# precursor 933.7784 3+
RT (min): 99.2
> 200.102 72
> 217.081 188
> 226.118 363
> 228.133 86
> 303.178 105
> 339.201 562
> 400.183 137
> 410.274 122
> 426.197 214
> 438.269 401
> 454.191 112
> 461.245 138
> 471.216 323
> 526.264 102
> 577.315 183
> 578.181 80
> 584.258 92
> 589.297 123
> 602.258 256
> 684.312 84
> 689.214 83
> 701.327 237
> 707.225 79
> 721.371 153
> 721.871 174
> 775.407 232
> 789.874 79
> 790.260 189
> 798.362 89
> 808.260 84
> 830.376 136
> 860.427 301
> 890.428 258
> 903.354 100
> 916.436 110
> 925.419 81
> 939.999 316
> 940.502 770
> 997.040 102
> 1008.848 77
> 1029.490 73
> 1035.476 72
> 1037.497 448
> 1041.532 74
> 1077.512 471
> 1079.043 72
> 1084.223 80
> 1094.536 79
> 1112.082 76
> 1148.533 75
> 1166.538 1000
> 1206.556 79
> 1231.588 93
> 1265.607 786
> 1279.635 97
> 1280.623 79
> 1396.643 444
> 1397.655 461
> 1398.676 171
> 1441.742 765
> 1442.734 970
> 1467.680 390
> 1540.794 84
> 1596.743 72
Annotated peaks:
mz,ion
1442.734,y12 isotope
1441.742,y12
939.999,y16++
860.427,y7
790.260,b7-H2O
217.081,b2
721.871,y12++ isotope
721.371,y12++
903.354,b8-H2O
1231.588,y10
808.260,b7
1540.794,y13
689.214,b6-H2O
578.181,b5
707.225,b6
Likeliest peptide: TDECEETIPQLVPIEEIPNKENMK
ID confidence: 0.90
Also possible: nothing close
Modified residues: none
Elemental formula: C119H195N29O44S2
Mass error: -7.9 ppm
Matched intensity: 25%
Bond coverage: 9 of 23
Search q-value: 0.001
Protein: Ribosomal L1 domain-containing protein 1 (Rsl1d1, G3GWL7)
Protein positions: 338-361
Species: Cricetulus griseus

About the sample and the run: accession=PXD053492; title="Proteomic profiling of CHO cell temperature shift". Origin (species): Cricetulus griseus. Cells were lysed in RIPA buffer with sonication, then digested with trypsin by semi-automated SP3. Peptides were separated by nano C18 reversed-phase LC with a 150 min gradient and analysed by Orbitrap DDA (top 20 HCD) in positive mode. Sample conditions: strain: CHO-K1 (monoclonal antibody producing); material: cells; medium: SFM-II; treatment: temperature shift to 31 °C. Proteolysis: trypsin. Recorded with HCD fragmentation (instrument: Orbitrap Eclipse).